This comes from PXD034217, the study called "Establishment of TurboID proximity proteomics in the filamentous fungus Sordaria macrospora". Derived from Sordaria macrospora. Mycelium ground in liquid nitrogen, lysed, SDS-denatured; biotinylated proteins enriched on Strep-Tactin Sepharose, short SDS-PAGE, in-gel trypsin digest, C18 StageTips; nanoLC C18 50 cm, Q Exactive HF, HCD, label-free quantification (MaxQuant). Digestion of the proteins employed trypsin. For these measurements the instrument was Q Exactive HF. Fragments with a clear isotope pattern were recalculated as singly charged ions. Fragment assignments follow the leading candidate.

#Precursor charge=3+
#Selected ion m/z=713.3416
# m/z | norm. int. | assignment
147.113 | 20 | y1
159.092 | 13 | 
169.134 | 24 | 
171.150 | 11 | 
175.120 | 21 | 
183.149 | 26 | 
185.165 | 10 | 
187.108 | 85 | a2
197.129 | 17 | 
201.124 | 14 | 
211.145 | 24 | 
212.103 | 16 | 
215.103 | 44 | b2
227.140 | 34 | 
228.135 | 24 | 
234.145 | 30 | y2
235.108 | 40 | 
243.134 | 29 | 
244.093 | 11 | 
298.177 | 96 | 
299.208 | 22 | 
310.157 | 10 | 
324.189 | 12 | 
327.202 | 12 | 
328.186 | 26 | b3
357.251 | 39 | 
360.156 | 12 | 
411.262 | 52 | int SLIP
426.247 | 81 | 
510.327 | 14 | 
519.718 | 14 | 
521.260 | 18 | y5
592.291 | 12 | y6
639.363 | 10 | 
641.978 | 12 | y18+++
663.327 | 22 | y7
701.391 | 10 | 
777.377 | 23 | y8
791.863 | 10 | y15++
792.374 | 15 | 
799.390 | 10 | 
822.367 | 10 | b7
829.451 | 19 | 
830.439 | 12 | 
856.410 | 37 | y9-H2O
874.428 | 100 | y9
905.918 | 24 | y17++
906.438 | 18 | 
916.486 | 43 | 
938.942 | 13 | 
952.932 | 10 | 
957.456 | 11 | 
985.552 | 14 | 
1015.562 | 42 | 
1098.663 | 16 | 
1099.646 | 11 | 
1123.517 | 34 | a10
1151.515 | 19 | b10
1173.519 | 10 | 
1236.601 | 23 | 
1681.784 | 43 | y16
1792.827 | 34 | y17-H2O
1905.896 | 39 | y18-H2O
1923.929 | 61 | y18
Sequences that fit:
1) DVLEVLDESLIPNAATGESK, carrying a calcium ion in place of two protons (+37.947 Da) at an undetermined site (prob. 90%)
From protein: 14-3-3 domain-containing protein (SMACR_04577, A0A8S9A2I6); Location: 79-98